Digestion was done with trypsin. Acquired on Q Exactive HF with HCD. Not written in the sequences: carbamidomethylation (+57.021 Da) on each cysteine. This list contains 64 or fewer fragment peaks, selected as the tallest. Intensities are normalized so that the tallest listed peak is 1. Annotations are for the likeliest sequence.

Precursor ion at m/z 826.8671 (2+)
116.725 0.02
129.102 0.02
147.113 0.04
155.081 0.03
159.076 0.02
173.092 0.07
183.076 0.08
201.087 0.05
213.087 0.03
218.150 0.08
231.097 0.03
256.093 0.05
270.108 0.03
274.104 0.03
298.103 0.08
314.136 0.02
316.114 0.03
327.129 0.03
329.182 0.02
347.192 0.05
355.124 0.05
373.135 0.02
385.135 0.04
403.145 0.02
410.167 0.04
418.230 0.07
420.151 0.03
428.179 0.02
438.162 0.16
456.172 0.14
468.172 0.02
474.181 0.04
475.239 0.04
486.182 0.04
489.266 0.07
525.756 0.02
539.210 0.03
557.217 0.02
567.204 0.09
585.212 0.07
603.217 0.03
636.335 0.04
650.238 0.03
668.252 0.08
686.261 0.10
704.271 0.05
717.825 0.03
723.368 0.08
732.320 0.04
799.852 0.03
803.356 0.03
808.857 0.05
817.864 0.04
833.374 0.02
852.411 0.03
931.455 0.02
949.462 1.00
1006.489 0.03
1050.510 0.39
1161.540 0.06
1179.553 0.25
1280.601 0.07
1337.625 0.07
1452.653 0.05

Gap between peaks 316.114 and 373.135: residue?
For a gap of 57.021, the match is glycine (G), with residue mass 57.021.

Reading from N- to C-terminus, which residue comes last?
Lysine (K)

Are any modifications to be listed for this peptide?
Modifications to report: none.

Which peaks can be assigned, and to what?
{"147.113": "y_1", "218.150": "y_2", "347.192": "y_3", "418.230": "y_4", "489.266": "y_5", "636.335": "y_6", "723.368": "y_7", "852.411": "y_8", "949.462": "y_9", "475.239": "y_9^2", "1050.510": "y_10", "525.756": "y_10^2", "1179.553": "y_11", "1280.601": "y_12", "1337.625": "y_13", "1452.653": "y_14", "201.087": "b_2", "316.114": "b_3", "373.135": "b_4", "474.181": "b_5", "704.271": "b_7", "129.102": "y_1-18", "329.182": "y_3-18", "931.455": "y_9-18", "1161.540": "y_11-18", "717.825": "y_14-18^2", "183.076": "b_2-18", "298.103": "b_3-18", "355.124": "b_4-18", "456.172": "b_5-18", "585.212": "b_6-18", "686.261": "b_7-18", "173.092": "a_2", "817.864": "parent-18^2", "159.076": "GT internal", "213.087": "TE-18 internal", "231.097": "TE internal", "256.093": "DGT-18 internal", "274.104": "DGT internal", "314.136": "PES internal", "403.145": "DGTE internal"}

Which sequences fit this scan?
EADGTETPESFAAEAK [99%]

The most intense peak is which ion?
m/z 949.462 is assigned as y_9, that is, the last 9 residues (PESFAAEAK), charge 1+.